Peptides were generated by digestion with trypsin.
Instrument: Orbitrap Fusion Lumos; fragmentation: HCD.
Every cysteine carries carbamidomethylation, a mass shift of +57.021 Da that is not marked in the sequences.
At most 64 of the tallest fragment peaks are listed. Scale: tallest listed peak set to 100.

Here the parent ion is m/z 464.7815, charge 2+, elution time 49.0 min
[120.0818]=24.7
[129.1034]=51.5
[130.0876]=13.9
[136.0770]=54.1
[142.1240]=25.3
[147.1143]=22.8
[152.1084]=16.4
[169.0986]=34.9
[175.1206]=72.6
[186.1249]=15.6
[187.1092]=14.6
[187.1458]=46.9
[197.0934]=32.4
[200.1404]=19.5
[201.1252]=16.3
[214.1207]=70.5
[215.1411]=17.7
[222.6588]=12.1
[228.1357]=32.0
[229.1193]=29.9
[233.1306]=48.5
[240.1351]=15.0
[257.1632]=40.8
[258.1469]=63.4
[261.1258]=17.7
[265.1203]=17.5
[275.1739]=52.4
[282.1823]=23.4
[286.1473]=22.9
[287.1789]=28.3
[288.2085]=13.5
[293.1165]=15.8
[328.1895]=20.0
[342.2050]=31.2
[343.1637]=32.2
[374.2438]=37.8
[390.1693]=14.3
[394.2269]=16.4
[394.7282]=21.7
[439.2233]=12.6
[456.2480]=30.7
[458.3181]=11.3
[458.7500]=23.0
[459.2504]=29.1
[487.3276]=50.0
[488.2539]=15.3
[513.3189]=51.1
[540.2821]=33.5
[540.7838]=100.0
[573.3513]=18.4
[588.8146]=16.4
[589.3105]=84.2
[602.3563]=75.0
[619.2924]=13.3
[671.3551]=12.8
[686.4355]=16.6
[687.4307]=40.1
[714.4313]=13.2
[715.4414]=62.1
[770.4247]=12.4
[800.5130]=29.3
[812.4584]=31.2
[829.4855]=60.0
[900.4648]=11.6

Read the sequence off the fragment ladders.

The neutral mass calculated from the precursor m/z 464.7815 and charge 2+ is 927.548 Da.

y ladder (C-terminus first), start = water + proton (19.018):
y1 147.1143: +128.0965 = K
y2 275.1739: +128.0596 = Q
y3 374.2438: +99.0699 = V
y4 487.3276: +113.0838 = L/I
y5 602.3563: +115.0287 = D
y6 715.4414: +113.0851 = L/I
y7 829.4855: +114.0441 = N
Gap from the last y ion to MH+: 99.07 = V

Assigned peptide VNIDLVQK, theoretical mass 927.539 Da. Caveat: nothing in these steps tells L from I.

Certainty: confident, 99%
Interpreted peaks: 147.11: y1 +K, 275.17: y2 +Q, 374.24: y3 +V, 487.33: y4 +L, 602.36: y5 +D, 715.44: y6 +I, 829.49: y7 +N, 214.12: b2 +VN, 129.10: y1-H2O, 130.09: y1-NH3, 257.16: y2-H2O, 258.15: y2-NH3, 812.46: y7-NH3, 197.09: b2-NH3, 186.12: a2, 328.19: int. DLV, 342.21: int. IDL, 343.16: int. NID, 456.25: int. NIDL